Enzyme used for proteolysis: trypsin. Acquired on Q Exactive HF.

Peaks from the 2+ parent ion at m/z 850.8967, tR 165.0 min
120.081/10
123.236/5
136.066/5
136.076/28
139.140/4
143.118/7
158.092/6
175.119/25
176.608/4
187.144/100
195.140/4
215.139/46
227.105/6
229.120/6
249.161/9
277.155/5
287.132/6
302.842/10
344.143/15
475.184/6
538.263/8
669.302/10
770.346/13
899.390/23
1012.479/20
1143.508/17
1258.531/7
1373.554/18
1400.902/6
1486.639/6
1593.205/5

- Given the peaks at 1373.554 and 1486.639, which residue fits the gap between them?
  Gap 113.085: leucine or isoleucine (L/I), residue mass 113.084.

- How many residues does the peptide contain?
  Its length is 14 residues.

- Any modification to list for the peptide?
  No, there is none to report.

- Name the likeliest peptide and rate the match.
  TLIDDMIETMYAER
Confidence in the match: 99%

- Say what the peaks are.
  136.076,imm. Y
158.092,y1-NH3
175.119,y1
187.144,a2
215.139,b2
287.132,y2-NH3
344.143,int IDD
475.184,int IDDM
538.263,y4
669.302,y5
770.346,y6
899.390,y7
1012.479,y8
1143.508,y9
1258.531,y10
1373.554,y11
1486.639,y12

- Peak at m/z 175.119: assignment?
  m/z 175.119 corresponds to y1, i.e. the last residue (R), charge 1+.

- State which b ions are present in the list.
  b2.